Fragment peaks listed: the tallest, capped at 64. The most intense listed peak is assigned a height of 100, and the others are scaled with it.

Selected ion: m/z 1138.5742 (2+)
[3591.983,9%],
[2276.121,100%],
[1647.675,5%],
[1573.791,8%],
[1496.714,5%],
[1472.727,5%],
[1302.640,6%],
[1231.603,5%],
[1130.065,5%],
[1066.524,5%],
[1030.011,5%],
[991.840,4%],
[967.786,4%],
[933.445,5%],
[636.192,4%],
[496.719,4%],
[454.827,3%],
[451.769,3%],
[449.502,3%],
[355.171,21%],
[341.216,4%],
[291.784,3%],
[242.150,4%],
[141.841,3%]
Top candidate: LQVEHTVTEEITDVDLVHAQ
Estimated probability: 0.60
Lower-ranked matches: something unlisted (0.40)
Fragment assignments: b2 = 242.150, b3 = 341.216, y3 = 355.171, b18(2+) = 1030.011, p-17(2+) = 1130.065

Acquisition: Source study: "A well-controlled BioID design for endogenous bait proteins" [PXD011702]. In terms of species, the sample is from Homo sapiens. Conditions of this sample: strain: HCT116; material: cells; treatment: doxorubicin and biotin; dose: doxorubicin 1 µM; biotin 50 µM; time: 24 h; medium: McCoy's 5A with dialyzed FBS; extract: streptavidin enrichment of biotinylated proteins. The peptides result from digestion with trypsin. Acquisition was done on Q Exactive. Processing: isotope clusters collapsed and converted to charge 1; other peaks left as measured.